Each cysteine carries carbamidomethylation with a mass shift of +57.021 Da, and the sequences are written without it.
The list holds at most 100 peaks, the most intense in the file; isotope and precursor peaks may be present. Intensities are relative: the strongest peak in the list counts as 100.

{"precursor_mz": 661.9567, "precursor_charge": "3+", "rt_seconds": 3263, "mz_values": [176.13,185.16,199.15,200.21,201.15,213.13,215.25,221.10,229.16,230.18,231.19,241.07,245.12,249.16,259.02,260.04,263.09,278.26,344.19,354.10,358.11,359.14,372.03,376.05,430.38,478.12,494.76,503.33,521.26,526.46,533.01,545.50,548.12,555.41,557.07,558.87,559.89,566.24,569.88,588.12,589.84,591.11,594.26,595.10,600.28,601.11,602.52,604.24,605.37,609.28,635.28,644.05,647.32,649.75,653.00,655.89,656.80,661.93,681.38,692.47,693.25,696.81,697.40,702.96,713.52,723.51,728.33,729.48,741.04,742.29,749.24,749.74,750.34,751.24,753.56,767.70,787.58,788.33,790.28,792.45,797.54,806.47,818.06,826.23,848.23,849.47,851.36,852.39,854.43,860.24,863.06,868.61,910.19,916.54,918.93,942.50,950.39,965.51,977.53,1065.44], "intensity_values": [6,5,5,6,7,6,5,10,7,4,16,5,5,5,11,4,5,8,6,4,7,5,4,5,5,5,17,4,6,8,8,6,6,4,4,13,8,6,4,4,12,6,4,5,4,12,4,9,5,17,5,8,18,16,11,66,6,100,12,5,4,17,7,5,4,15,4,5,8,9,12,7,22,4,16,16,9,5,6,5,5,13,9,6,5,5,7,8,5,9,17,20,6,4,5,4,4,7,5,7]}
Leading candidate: FTTELVDLDCSHSCSGR, 0.99
Formula: C80H126N24O31S2
Theoretical neutral mass: 1982.8462 Da
Explained intensity: 24%
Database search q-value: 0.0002
Order not shown by the fragments: E4-L5, S11-H12, S13-R17
Annotated peaks: 566.24 is y5; 790.28 is y7; 950.39 is y8; 1065.44 is y9; 589.84 is y10^2; 647.32 is y11^2; 696.81 is y12^2; 818.06 is y14^2; 868.61 is y15^2; 918.93 is y16^2; 249.16 is b2; 806.47 is b7; 221.10 is a2; 753.56 is y13^2 or b13^2; 655.89 is precursor-18^3

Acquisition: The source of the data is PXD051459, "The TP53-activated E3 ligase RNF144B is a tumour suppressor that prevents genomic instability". The sample originates from Mus musculus. The enzyme used for digestion was trypsin. The instrument in this experiment was Orbitrap Eclipse; ions were fragmented by HCD. Fragment tolerance: 0.5 m/z.